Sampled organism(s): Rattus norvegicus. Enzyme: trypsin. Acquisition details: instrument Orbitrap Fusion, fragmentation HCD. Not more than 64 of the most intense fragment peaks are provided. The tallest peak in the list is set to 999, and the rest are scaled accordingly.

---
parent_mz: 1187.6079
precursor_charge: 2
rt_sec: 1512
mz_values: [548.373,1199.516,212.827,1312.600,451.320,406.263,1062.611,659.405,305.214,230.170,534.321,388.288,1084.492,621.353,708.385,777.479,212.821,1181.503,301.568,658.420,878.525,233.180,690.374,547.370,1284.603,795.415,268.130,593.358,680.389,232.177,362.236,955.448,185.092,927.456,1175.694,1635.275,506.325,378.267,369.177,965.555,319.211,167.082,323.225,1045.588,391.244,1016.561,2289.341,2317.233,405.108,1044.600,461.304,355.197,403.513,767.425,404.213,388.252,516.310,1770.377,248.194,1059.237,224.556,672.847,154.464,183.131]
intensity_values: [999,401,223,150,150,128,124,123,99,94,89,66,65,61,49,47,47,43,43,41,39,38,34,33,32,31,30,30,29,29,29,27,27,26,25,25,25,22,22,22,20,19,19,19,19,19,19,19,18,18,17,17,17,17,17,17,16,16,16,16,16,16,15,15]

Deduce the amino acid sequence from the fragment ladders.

Neutral precursor mass: 2373.201 Da, from m/z 1187.6079 at charge 2+.

y series from the C-terminal end, starting value H2O + H+ (19.018):
y1 451.320: +432.302 = K(+304.21)
y2 548.373: +97.053 = P
y4 777.479: +229.106 = tentatively Q + T, order unknown
y5 878.525: +101.046 = T
y6 965.555: +87.030 = S
y7 1062.611: +97.056 = P
y8 1175.694: +113.083 = L/I
Going from the last y ion to the whole peptide (MH+): 1198.51 = unidentified residues

b ladder from the N-terminus, baseline proton = 1.007:
b1 406.263: +405.256 = T with the terminal +304.21
b2 534.321: +128.058 = Q
b3 621.353: +87.032 = S
b4 708.385: +87.032 = S
b5 795.415: +87.030 = S
b6 955.448: +160.033 = C(+57.02)
b7 1084.492: +129.044 = E
b8 1199.516: +115.024 = D
b9 1312.600: +113.084 = L/I

Partial sequence: (+304.21)-TQSSSC(+57.02)EDLPST{229.106}PK(+304.21). Read L as L or I.

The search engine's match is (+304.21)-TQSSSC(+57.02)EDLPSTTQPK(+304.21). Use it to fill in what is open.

Gap 229.106 -> TQ (229.106)
Peptide mass: 2373.198 Da (calculated).

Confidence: 0.99
Fragment matches: 451.320 -> y1 | 548.373 -> y2 | 777.479 -> y4 | 878.525 -> y5 | 965.555 -> y6 | 1062.611 -> y7 | 1175.694 -> y8 | 406.263 -> b1 | 534.321 -> b2 | 621.353 -> b3 | 708.385 -> b4 | 795.415 -> b5 | 955.448 -> b6 | 1084.492 -> b7 | 1199.516 -> b8 | 1312.600 -> b9 | 658.420 -> y3-H2O | 659.405 -> y3-NH3 | 1044.600 -> y7-H2O | 1045.588 -> y7-NH3 | 516.310 -> b2-H2O | 690.374 -> b4-H2O | 1181.503 -> b8-H2O | 378.267 -> a1 | 506.325 -> a2 | 593.358 -> a3 | 680.389 -> a4 | 767.425 -> a5 | 927.456 -> a6 | 1284.603 -> a9 | 167.082 -> int(PS-H2O) | 185.092 -> int(PS) | 405.108 -> int(C(+57.02)ED) | 305.214 -> intact tag